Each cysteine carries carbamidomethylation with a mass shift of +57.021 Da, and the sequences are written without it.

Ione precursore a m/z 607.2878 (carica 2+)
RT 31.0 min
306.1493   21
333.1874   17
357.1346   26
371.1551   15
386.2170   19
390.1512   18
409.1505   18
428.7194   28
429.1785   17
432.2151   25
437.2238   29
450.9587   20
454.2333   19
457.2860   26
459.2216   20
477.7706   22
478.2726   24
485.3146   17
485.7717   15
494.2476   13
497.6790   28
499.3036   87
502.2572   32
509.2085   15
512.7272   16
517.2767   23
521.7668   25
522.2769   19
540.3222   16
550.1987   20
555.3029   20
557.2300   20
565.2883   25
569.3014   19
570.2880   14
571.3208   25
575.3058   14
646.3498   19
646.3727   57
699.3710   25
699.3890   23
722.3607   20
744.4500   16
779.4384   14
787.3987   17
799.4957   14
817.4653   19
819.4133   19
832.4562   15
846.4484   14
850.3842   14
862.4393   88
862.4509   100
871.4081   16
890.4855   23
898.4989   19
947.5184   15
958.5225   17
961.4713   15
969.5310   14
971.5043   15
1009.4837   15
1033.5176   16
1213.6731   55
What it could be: {"FGM(+15.99)TDFINPR": "almost certain, 99%"}
Modifications: oxidation on M3
Formula: C54H80N14O16S
Monoisotopic mass: 1212.5597 Da
Explained intensity: 19%
Bond coverage: 5 of 9
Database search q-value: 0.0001
Protein match: S-(hydroxymethyl)glutathione dehydrogenase (BruAb1_0127, Q57FP2)
Location: 230-239
Observed mass: 1212.561 Da
Stretches of unproven order: F1-G2, T4-D5, N8-R10
Fragment ions: 386.2170: y3+, 499.3036: y4+, 550.1987: b5-H2O+, 646.3727: y5+, 862.4393: y7+, 1009.4837: y8+

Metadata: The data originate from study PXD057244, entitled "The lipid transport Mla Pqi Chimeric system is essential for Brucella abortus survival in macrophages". The sample under study is from Brucella abortus. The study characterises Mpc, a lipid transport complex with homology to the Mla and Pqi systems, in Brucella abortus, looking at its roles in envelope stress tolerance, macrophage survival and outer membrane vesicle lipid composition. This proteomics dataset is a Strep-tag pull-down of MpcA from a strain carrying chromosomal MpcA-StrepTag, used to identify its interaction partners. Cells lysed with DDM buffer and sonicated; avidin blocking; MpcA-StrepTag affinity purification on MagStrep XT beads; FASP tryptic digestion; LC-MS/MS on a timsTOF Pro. Sample conditions: material: cell lysate; extract: Strep-tag affinity pull-down of MpcA (MagStrep XT beads). Digest: trypsin. The data come from timsTOF Pro.